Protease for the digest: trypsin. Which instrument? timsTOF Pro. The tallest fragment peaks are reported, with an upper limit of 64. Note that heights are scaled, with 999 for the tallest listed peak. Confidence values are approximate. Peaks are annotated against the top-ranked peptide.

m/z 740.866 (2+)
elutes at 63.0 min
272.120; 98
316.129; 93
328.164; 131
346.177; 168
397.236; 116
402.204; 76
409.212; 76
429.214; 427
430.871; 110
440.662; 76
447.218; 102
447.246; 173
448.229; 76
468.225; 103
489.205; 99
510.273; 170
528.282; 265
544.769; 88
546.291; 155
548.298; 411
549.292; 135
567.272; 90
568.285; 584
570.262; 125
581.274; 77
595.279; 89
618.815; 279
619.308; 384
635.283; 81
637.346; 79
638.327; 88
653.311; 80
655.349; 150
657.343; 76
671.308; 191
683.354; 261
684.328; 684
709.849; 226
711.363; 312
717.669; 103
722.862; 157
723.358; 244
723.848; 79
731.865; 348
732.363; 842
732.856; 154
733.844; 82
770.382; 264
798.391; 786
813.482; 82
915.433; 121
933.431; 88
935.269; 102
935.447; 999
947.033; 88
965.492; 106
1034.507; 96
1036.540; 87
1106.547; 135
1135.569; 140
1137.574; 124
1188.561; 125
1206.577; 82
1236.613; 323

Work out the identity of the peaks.
y4 (447.246) | y5 +T (548.298) | y6 +Y (711.363) | y7 +S (798.391) | y8 +H (935.447) | y8^2+ (468.225) | y10 +TV (1135.569) | y10^2+ (568.285) | y11 +T (1236.613) | y11^2+ (618.815) | y12^2+ +M (684.328) | b3 +LMT (346.177) | b4 +T (447.218) | b5 +V (546.291) | b6 +H (683.354) | b7 +S (770.382) | b8 +Y (933.431) | b9 +T (1034.507) | b11 +AT (1206.577) | b3-18 (328.164) | b4-18 (429.214) | b5-18 (528.282) | b8-18 (915.433) | b11-18 (1188.561) | precursor-18^2+ (731.865) | precursor-17^2+ (732.363) | int(HSYT) (489.205)

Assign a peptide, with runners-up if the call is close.
LMTTVHSYTATQK
Match probability: 99%

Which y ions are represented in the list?
y4, y5, y6, y7, y8, y10, y11 and y12.